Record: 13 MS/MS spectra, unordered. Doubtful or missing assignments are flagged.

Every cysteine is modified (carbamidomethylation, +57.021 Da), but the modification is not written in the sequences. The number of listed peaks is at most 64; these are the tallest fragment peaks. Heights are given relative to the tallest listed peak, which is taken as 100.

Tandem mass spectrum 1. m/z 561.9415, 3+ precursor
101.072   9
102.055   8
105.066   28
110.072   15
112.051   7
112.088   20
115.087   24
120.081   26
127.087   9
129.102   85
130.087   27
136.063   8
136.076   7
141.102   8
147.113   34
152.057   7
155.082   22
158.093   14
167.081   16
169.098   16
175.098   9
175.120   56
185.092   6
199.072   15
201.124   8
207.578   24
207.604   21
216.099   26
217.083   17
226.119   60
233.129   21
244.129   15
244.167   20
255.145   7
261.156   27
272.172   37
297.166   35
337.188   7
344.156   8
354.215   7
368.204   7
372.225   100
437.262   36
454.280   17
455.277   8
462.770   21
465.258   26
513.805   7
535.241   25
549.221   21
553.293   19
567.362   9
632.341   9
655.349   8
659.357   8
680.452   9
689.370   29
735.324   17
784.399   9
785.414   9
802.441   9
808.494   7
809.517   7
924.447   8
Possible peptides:
  ARS[Phospho]ATVSELGPYPQK | fairly high
Modified residues: phosphorylation on S3
Intensity explained: 34%
Observed mass: 1682.803 Da
Order not fixed by the main ion series: A1-E8, L9-G10, P11-Y12, P13-Q14
Assignments: 101.072: imm. Q | 102.055: imm. E | 112.088: imm. R-NH3 | 129.102: y1-H2O | 130.087: y1-NH3 | 136.076: imm. Y | 147.113: y1 | 297.166: b3-H3PO4 | 354.215: y3-H2O | 368.204: b4-H3PO4 | 372.225: y3 | 549.221: b5-H2O | 632.341: y5 | 655.349: b7-H3PO4 | 735.324: b7-H2O | 784.399: b8-H3PO4 | 785.414: y7-NH3 | 802.441: y7

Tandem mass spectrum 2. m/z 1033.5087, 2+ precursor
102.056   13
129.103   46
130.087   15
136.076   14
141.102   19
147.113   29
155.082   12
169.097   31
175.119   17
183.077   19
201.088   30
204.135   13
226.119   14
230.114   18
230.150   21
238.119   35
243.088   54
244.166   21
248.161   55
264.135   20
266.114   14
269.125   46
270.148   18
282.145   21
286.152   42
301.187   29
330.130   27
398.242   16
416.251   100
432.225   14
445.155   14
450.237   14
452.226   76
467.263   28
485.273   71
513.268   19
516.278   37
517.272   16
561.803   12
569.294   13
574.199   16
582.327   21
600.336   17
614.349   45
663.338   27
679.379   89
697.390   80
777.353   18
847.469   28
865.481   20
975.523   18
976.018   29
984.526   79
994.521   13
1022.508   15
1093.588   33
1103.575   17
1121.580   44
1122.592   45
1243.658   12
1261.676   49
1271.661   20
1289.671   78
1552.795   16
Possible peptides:
  ERPSPPAGMVVPAPPS[Phospho]PATK | fairly high
Modified residues: phosphorylation on S16
Intensity explained: 65%
Observed mass: 2065.003 Da
Order not fixed by the main ion series: E1-R2, P3-V10, P12-A13, P14-S16, P17-A18
Assignments: 102.056: a1 | 129.103: y1-H2O | 130.087: y1-NH3 | 141.102: PA-CO internal | 147.113: y1 | 169.097: PA internal | 226.119: PAG internal | 230.150: y2-H2O | 248.161: y2 | 264.135: PSP-H2O internal | 269.125: b2-NH3 | 270.148: PAT internal | 282.145: PSP internal | 286.152: b2 | 301.187: y3-H2O | 398.242: y4-H2O | 416.251: y4 | 450.237: PSPPA internal | 452.226: b4-H2O | 485.273: y5-H3PO4 | 582.327: y6-H3PO4 | 679.379: y7-H3PO4 | 777.353: y7 | 847.469: y9-H3PO4 | 984.526: precursor-H3PO4^2+ | 994.521: a10 | 1022.508: b10 | 1093.588: a11 | 1103.575: b11-H2O | 1121.580: b11 | 1122.592: b11 M+1 | 1261.676: a13 | 1271.661: b13-H2O | 1289.671: b13 | 1552.795: b16-H3PO4

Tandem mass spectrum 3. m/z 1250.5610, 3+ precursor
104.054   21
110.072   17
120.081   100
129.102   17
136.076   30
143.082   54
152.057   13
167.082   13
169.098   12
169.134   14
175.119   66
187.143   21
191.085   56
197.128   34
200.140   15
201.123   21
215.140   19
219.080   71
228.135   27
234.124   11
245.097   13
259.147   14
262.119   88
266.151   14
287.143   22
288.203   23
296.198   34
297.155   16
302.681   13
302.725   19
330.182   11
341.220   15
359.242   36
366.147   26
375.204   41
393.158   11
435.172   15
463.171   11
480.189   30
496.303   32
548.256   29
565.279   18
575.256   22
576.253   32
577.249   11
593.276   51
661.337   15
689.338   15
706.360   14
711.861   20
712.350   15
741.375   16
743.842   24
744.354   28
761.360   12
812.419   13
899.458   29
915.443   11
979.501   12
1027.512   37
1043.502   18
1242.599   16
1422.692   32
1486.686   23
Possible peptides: not identified
Observed mass: 3748.661 Da

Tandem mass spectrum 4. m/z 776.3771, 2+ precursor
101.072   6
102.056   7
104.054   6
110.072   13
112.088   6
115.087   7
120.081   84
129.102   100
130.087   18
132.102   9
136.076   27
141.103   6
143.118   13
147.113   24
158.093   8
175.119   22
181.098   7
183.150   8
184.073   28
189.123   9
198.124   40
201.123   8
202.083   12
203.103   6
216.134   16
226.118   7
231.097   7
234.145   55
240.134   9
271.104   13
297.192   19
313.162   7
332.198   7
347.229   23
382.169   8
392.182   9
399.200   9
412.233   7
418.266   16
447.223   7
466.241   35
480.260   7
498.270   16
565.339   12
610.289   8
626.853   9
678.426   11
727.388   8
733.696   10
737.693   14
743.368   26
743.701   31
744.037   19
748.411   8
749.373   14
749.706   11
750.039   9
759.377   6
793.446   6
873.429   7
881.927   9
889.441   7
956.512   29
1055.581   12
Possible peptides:
  SNS[Phospho]KVYDIFALSK | fairly high
  S[Phospho]NSKVYDIFALSK | very low
Positional isomers that this scan does not fully resolve.
Modified residues: phosphorylation on S3
Intensity explained: 55%
Observed mass: 1550.740 Da
Order not fixed by the main ion series: S1-N2, S3-K4
Assignments, taking the likeliest candidate: 120.081: imm. F | 129.102: y1-H2O | 130.087: y1-NH3 | 136.076: imm. Y | 147.113: y1 | 184.073: b2-H2O | 201.123: LS internal | 202.083: b2 | 216.134: y2-H2O | 234.145: y2 | 271.104: b3-H3PO4 | 332.198: IFA internal | 347.229: y3 | 392.182: YDI internal | 399.200: b4-H3PO4 | 418.266: y4 | 447.223: DIFA internal | 498.270: b5-H3PO4 | 565.339: y5 | 626.853: y11-H3PO4^2+ | 678.426: y6 | 727.388: precursor-H3PO4^2+ | 793.446: y7 | 889.441: b8-H3PO4 | 956.512: y8 | 1055.581: y9

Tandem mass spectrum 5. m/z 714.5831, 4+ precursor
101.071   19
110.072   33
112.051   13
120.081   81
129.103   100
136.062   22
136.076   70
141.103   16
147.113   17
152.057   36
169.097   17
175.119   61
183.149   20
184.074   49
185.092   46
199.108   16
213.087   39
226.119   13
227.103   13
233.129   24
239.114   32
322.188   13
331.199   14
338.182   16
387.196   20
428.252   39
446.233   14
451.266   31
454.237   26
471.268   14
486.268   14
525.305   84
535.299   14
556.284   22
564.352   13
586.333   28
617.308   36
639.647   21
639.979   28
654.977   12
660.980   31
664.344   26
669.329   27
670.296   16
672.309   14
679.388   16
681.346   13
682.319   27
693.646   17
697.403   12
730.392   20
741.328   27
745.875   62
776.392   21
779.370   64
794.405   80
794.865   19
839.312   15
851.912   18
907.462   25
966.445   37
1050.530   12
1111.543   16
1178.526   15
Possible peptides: none found
Observed mass: 2854.303 Da

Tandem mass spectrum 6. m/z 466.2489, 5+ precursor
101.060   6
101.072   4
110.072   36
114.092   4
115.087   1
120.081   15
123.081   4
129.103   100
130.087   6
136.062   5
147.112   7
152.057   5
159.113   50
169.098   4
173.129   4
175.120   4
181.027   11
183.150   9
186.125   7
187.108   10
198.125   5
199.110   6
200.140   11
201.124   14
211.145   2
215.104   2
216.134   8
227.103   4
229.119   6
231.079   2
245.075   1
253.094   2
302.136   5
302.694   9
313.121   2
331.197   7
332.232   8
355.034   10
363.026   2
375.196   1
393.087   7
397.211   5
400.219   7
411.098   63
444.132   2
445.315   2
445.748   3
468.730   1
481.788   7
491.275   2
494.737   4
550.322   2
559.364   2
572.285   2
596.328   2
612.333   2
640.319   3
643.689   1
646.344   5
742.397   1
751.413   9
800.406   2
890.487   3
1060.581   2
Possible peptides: unidentified
Observed mass: 2326.208 Da

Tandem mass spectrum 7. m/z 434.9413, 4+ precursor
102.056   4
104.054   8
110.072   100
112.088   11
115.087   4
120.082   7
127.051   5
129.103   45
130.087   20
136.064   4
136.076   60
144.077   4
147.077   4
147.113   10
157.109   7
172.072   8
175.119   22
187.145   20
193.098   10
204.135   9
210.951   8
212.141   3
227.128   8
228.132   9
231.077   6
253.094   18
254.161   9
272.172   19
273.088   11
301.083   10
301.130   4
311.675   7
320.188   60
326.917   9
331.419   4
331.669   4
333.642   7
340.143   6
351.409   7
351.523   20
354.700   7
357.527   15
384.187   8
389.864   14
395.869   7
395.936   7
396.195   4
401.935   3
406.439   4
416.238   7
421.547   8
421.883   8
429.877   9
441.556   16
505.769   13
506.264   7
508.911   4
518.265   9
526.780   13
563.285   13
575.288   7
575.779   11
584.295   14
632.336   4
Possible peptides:
  NGYHDGMRS[Phospho]PNRPR | high
Modified residues: phosphorylation on S9
Intensity explained: 50%
Observed mass: 1735.736 Da
Order not fixed by the main ion series: N1-G2, H4-D5, G6-S9, P10-R12
Assignments: 104.054: imm. M | 110.072: imm. H | 112.088: imm. R-NH3 | 136.076: imm. Y | 144.077: a2 | 157.109: y1-H2O | 172.072: b2 | 175.119: y1 | 253.094: HD internal | 254.161: y2-H2O | 272.172: y2 | 301.130: YH internal | 311.675: y5-NH3^2+ | 320.188: y5^2+ | 351.409: y11^4+ | 354.700: y6-H3PO4^2+ | 384.187: y9^3+ | 526.780: y9-H3PO4^2+ | 575.779: y9^2+ | 584.295: y10-H3PO4^2+

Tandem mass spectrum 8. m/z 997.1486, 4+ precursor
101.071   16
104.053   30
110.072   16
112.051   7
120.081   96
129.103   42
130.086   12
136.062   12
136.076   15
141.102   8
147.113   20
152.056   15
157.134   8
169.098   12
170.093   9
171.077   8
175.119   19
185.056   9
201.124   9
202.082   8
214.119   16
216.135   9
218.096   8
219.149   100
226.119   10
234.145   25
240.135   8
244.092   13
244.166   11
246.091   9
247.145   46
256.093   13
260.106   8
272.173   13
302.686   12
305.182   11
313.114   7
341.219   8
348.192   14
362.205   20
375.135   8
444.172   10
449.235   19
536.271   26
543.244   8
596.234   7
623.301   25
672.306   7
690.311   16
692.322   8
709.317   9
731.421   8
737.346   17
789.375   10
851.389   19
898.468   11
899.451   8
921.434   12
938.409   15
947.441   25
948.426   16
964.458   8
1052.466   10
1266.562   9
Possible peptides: no confident match
Observed mass: 3984.565 Da

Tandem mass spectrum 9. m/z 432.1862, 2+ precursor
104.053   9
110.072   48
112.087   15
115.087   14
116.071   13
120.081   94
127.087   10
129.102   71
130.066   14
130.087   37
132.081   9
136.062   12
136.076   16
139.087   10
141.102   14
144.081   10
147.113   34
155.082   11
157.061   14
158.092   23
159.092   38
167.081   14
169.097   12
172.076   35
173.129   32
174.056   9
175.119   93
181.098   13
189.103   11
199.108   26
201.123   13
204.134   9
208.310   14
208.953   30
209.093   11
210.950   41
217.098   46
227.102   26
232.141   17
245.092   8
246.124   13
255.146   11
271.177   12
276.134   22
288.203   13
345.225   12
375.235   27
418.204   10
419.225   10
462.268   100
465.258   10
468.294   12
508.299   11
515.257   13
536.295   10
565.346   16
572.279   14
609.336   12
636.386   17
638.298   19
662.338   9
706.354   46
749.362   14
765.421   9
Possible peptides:
  SS[Phospho]FSSIR | low
  S[Phospho]SFSSIR | low
Positional isomers that this scan does not fully resolve.
Observed mass: 862.358 Da
Assignments, taking the likeliest candidate: 112.087: imm. R-NH3 | 120.081: imm. F | 157.061: b2-H3PO4 | 158.092: y1-NH3 | 175.119: y1 | 271.177: y2-NH3 | 288.203: y2 | 375.235: y3 | 462.268: y4 | 609.336: y5

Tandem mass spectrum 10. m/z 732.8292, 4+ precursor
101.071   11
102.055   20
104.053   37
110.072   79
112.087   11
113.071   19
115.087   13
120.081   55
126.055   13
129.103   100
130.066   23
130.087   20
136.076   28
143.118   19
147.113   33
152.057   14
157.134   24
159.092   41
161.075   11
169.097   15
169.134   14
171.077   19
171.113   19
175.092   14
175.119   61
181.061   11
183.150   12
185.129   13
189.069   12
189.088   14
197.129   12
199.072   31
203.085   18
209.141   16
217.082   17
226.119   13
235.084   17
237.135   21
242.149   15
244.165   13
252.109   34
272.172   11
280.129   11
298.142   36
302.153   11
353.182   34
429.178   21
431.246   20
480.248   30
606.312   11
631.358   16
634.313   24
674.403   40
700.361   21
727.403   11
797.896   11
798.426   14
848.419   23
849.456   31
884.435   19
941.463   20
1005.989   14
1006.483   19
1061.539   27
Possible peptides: no confident match
Observed mass: 2927.288 Da

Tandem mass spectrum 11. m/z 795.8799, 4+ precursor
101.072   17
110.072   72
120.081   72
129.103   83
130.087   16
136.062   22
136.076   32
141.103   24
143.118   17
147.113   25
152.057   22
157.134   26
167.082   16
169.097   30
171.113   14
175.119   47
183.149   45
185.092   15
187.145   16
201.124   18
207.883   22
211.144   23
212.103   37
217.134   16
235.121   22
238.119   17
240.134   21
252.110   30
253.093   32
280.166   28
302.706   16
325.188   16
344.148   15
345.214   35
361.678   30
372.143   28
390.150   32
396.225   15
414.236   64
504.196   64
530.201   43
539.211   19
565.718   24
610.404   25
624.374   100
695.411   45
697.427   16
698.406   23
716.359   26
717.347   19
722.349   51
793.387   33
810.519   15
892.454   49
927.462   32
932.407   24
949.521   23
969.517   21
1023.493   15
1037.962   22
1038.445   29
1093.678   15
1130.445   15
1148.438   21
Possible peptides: unidentified
Observed mass: 3179.490 Da

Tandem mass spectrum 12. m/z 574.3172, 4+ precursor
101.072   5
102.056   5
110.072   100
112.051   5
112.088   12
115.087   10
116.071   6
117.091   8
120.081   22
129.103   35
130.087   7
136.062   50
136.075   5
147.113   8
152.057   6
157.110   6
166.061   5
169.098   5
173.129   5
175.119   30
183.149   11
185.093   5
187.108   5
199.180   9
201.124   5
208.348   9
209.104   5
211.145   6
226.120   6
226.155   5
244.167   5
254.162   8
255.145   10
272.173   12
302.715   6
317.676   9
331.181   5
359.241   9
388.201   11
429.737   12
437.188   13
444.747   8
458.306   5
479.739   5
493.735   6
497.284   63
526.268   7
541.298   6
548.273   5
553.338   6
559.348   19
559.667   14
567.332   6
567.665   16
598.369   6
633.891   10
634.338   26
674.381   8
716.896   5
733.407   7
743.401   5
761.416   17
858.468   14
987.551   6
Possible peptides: not identified
Observed mass: 2293.240 Da

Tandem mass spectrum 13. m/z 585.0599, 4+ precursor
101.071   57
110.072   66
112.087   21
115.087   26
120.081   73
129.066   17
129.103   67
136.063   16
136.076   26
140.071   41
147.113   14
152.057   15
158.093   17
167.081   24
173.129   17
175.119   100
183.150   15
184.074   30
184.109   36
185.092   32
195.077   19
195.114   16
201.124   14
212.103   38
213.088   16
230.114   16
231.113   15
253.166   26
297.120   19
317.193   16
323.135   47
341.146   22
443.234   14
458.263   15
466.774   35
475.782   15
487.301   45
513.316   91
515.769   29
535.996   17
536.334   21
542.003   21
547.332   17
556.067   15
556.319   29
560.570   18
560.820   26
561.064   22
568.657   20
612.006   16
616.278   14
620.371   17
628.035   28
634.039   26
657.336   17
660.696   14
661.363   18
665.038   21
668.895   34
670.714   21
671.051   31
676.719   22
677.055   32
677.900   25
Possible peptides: no confident match
Observed mass: 2336.210 Da

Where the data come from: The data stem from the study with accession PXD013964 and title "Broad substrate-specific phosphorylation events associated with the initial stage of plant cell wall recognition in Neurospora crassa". Source species: Neurospora crassa. The experiment used Q Exactive as its mass spectrometer.